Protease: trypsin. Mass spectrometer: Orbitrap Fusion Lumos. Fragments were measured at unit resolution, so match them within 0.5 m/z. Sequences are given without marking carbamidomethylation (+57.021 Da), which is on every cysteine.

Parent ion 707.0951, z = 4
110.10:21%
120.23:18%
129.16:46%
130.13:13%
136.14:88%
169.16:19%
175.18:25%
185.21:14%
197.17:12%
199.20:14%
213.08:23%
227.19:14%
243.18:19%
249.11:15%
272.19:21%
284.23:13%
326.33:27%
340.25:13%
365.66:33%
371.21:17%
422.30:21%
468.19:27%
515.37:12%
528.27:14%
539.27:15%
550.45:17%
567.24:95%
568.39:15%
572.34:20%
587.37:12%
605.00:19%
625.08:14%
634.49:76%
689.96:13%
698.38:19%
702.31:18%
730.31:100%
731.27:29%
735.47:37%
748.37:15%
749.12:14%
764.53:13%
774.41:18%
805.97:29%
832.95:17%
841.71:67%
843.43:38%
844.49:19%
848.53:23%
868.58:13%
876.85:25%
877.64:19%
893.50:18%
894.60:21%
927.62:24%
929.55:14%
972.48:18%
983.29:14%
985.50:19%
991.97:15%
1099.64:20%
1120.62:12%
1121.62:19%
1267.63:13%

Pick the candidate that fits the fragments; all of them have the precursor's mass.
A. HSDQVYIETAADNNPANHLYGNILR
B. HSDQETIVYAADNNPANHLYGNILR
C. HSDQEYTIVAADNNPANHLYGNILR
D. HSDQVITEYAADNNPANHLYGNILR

A, i.e. HSDQVYIETAADNNPANHLYGNILR. How many b and y ions match? 25 for A, 17 for B, 17 for C and 18 for D.

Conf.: 99%
Interpreted peaks:
- 110.10: immonium H
- 136.14: immonium Y
- 175.18: y1
- 197.17: a2
- 284.23: b5++
- 340.25: b3
- 365.66: b6++
- 422.30: b7++
- 468.19: b4
- 515.37: y4
- 539.27: a5
- 550.45: y9++
- 567.24: b5
- 568.39: b5 isotope
- 572.34: y5
- 634.49: y11++
- 730.31: b6
- 731.27: b6 isotope
- 735.47: y6
- 805.97: y14++
- 841.71: y15++
- 843.43: b7
- 844.49: b7 isotope
- 848.53: y7
- 876.85: y16++
- 927.62: y17++
- 972.48: b8
- 985.50: y8
- 991.97: y18++
- 1099.64: y9
- 1267.63: y11